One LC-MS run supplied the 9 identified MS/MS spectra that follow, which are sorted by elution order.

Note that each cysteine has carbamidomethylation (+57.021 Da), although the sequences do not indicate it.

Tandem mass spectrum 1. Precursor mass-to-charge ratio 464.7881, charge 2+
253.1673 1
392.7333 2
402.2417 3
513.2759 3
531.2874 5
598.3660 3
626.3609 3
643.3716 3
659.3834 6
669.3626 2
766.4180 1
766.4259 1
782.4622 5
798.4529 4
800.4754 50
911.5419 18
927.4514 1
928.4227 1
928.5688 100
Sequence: LRENLRK (90%)
Chemical formula: C39H73N15O11
Precursor mass error: +0.3 ppm
Cleavages seen: 4 of 6
Taxon: Caulobacter vibrioides
Measured neutral mass: 927.562 Da
Order not fixed by the main ion series: L1-R2, E3-N4
Assigned peaks: 253.1673 [b2-NH3], 513.2759 [b4], 598.3660 [a5], 626.3609 [b5], 659.3834 [y5], 782.4622 [b6], 798.4529 [y6-NH3], 928.5688 [prec]

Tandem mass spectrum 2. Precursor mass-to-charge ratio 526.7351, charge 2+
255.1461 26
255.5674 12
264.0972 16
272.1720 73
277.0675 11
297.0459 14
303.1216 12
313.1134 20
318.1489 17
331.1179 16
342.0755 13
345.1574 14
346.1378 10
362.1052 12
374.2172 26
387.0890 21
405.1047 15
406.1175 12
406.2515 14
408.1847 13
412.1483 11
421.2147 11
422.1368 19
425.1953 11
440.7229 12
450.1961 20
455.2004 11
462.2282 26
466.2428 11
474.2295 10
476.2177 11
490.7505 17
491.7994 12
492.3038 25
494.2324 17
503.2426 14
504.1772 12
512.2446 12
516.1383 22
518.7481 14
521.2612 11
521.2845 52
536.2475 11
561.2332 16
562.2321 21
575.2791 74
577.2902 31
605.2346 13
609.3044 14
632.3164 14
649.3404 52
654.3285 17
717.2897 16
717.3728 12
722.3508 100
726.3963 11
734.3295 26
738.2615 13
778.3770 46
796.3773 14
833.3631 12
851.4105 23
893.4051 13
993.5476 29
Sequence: SDQFTSDPR (99%)
Chemical formula: C43H65N13O18
Precursor mass error: -1.3 ppm
Cleavages seen: 4 of 8
Taxon: Caulobacter vibrioides
Measured neutral mass: 1051.456 Da
Order not fixed by the main ion series: S1-Q3, S6-D7, P8-R9
Assigned peaks: 255.1461 [y2-NH3], 272.1720 [y2], 313.1134 [b3-H2O], 474.2295 [y4], 561.2332 [b5-H2O], 575.2791 [y5], 722.3508 [y6], 833.3631 [y7-NH3]
Probably mixed in: CDEQFGAAR/2 at m/z 527.23, with 374.2172 [y4], 405.1047 [b3], 521.2845 [y5], 649.3404 [y6], 893.4051 [y8]

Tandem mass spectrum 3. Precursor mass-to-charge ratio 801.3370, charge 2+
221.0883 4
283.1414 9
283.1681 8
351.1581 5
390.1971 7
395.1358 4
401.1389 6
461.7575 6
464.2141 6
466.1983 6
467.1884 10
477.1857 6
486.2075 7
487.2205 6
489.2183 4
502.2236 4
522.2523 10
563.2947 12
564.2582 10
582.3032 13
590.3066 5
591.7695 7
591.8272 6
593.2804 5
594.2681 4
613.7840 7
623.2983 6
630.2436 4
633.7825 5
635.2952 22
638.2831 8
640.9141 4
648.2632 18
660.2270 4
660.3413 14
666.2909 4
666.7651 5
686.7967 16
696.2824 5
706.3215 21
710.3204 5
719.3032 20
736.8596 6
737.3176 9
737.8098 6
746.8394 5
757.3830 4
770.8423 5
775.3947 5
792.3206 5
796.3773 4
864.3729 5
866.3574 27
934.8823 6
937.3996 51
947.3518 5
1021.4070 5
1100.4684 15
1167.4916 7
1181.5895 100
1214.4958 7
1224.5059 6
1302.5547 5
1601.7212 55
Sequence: GATASNYACAAQCTR (90%)
Chemical formula: C62H100N22O24S2
Precursor mass error: -8.0 ppm
Cleavages seen: 9 of 14
Taxon: Caulobacter vibrioides
Measured neutral mass: 1600.659 Da
Order not fixed by the main ion series: G1-A2, A4-S5, Q12-R15
Assigned peaks: 283.1414 [b4-H2O], 502.2236 [b6], 564.2582 [y4], 635.2952 [y5], 648.2632 [b7-NH3], 686.7967 [y12^2], 706.3215 [y6], 719.3032 [b8-NH3], 737.3176 [y13^2], 866.3574 [y7], 937.3996 [y8], 1021.4070 [b11-NH3], 1100.4684 [y9], 1214.4958 [y10]

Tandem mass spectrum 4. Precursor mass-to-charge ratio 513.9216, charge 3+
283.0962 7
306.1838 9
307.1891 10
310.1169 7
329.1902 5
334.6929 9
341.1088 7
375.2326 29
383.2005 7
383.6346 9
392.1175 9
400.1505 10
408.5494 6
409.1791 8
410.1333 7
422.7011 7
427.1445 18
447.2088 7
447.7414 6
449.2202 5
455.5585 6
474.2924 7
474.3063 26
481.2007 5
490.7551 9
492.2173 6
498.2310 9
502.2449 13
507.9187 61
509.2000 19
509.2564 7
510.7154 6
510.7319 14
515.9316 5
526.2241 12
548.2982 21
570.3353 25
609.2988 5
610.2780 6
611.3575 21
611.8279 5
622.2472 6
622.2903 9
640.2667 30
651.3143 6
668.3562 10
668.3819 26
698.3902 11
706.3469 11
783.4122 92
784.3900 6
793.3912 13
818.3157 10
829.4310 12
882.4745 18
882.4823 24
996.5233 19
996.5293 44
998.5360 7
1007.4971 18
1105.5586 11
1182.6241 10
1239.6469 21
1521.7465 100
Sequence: QGDGSVNVDGHVTVR (99%)
Chemical formula: C62H102N22O24
Precursor mass error: -0.5 ppm
Cleavages seen: 11 of 14
Taxon: Caulobacter vibrioides
Measured neutral mass: 1538.743 Da
Order not fixed by the main ion series: G2-D3, T13-R15
Assigned peaks: 306.1838 [y5^2], 310.1169 [int DGH], 334.6929 [y6^2], 341.1088 [b4-NH3], 375.2326 [y3], 383.2005 [y7-H2O^2], 409.1791 [int VDGH], 474.3063 [y4], 507.9187 [prec-H2O^3], 526.2241 [b6-H2O], 548.2982 [y10^2], 611.3575 [y5], 640.2667 [b7-H2O], 668.3819 [y6], 706.3469 [y14^2], 783.4122 [y7], 882.4823 [y8], 996.5233 [y9], 1182.6241 [y11], 1239.6469 [y12]

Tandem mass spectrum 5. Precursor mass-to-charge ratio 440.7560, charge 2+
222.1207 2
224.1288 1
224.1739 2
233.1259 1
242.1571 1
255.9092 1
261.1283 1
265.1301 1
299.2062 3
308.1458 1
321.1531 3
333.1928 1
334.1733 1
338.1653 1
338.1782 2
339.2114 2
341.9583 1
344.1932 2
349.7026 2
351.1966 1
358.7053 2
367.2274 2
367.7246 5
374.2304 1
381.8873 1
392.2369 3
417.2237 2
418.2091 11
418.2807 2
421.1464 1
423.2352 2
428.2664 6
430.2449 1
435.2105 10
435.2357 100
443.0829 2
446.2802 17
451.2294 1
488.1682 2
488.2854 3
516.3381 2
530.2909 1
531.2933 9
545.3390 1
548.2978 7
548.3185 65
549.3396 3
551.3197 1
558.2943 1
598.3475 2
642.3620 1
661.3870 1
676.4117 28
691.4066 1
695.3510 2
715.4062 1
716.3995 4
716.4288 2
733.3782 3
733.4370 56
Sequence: FGKLPYR (99%)
Chemical formula: C43H65N11O9
Precursor mass error: +0.9 ppm
Cleavages seen: 5 of 6
Taxon: Caulobacter vibrioides
Measured neutral mass: 879.497 Da
Order not fixed by the main ion series: Y6-R7
Assigned peaks: 299.2062 [int GKL], 321.1531 [y2-NH3], 333.1928 [b3], 338.1782 [y2], 358.7053 [y6-NH3^2], 367.2274 [y6^2], 417.2237 [y3-H2O], 418.2091 [y3-NH3], 418.2807 [a4], 428.2664 [b4-H2O], 435.2357 [y3], 446.2802 [b4], 531.2933 [y4-NH3], 548.3185 [y4], 676.4117 [y5], 716.3995 [y6-NH3], 733.4370 [y6]

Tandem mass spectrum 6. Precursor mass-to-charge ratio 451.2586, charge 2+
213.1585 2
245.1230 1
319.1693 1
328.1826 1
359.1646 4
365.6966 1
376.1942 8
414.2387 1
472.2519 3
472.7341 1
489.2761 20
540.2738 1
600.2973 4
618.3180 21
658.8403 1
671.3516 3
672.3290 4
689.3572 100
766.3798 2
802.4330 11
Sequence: VIAELGGSR (99%)
Chemical formula: C38H68N12O13
Precursor mass error: -0.3 ppm
Cleavages seen: 6 of 8
Taxon: Caulobacter vibrioides
Measured neutral mass: 900.503 Da
Order not fixed by the main ion series: G7-R9
Assigned peaks: 213.1585 [b2], 245.1230 [y2-NH3], 319.1693 [y3], 359.1646 [y4-NH3], 376.1942 [y4], 472.2519 [y5-NH3], 489.2761 [y5], 618.3180 [y6], 671.3516 [y7-H2O], 672.3290 [y7-NH3], 689.3572 [y7], 802.4330 [y8]

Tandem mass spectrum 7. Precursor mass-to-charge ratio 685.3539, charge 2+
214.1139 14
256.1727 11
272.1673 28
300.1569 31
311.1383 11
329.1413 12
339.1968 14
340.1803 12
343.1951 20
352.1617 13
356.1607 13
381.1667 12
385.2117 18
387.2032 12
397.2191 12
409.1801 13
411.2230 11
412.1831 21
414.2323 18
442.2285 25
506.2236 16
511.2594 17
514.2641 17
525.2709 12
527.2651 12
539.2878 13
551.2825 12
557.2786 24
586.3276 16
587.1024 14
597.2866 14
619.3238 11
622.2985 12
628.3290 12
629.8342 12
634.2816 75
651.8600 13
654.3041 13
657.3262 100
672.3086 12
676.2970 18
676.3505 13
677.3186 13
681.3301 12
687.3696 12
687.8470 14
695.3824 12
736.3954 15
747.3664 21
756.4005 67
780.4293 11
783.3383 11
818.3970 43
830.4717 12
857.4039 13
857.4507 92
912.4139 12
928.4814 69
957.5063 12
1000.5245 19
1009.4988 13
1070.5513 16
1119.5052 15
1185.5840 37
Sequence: LADAAATVGVNDPR (99%)
Chemical formula: C57H96N18O21
Precursor mass error: -4.7 ppm
Cleavages seen: 8 of 13
Taxon: Caulobacter vibrioides
Measured neutral mass: 1368.693 Da
Order not fixed by the main ion series: L1-A2, G9-N11, P13-R14
Assigned peaks: 272.1673 [y2], 300.1569 [b3], 343.1951 [int AATV], 387.2032 [y3], 414.2323 [a5], 442.2285 [b5], 527.2651 [y11-NH3^2], 657.3262 [y6], 676.3505 [prec-H2O^2], 695.3824 [b8-H2O], 756.4005 [y7], 857.4507 [y8], 928.4814 [y9], 1070.5513 [y11], 1185.5840 [y12]

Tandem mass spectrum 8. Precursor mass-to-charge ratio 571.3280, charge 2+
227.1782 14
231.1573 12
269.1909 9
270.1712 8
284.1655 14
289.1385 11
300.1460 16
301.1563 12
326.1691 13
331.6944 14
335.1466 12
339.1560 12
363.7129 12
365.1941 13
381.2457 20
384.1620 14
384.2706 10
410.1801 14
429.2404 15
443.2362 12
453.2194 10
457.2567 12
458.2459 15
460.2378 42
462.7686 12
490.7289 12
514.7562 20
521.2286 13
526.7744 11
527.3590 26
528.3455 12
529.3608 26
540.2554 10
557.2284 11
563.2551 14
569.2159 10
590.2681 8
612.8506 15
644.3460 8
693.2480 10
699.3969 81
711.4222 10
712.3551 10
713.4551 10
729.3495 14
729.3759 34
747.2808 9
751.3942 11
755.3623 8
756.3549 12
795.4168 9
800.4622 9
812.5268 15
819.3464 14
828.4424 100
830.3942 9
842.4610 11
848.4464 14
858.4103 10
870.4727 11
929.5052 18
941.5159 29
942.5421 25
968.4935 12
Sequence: TVIEGDPVALK (99%)
Chemical formula: C51H88N12O17
Precursor mass error: +2.1 ppm
Cleavages seen: 5 of 10
Taxon: Caulobacter vibrioides
Measured neutral mass: 1140.641 Da
Order not fixed by the main ion series: T1-V2, G5-D6, V8-K11
Assigned peaks: 381.2457 [int PVAL], 527.3590 [y5], 699.3969 [y7], 712.3551 [b7], 828.4424 [y8], 941.5159 [y9]

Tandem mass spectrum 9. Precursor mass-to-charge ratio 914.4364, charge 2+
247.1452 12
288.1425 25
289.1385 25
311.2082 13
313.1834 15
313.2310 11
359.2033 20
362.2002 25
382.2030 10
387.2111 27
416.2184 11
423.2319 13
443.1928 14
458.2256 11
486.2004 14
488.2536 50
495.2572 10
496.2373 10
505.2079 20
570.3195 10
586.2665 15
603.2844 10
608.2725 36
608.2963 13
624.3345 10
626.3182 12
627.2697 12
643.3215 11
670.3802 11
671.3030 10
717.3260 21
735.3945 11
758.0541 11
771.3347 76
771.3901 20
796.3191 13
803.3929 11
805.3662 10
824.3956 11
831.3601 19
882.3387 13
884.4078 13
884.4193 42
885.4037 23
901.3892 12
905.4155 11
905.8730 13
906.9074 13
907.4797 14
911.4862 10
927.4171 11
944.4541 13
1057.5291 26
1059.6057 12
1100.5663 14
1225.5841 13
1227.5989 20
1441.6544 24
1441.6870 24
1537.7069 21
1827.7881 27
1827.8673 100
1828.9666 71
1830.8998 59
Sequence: GMVVTDGGNLIYDMASGK (99%)
Chemical formula: C77H126N20O27S2
Precursor mass error: +2.2 ppm
Cleavages seen: 11 of 17
Taxon: Caulobacter vibrioides
Measured neutral mass: 1826.858 Da
Order not fixed by the main ion series: G1-V3, D13-M14, S16-K18
Assigned peaks: 288.1425 [b3], 362.2002 [y4], 387.2111 [b4], 488.2536 [b5], 603.2844 [b6], 608.2725 [y6], 717.3260 [b8], 771.3347 [y7], 831.3601 [b9], 884.4193 [y8], 905.4155 [prec-H2O^2], 927.4171 [b10-NH3], 944.4541 [b10], 1057.5291 [b11], 1225.5841 [y12], 1441.6544 [y14], 1537.7069 [b15], 1827.8673 [prec]

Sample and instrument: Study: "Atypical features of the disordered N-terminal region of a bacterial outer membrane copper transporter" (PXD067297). This sample is of Caulobacter vibrioides NA1000 origin. Digestion enzyme: trypsin. Instrument used: timsTOF Pro.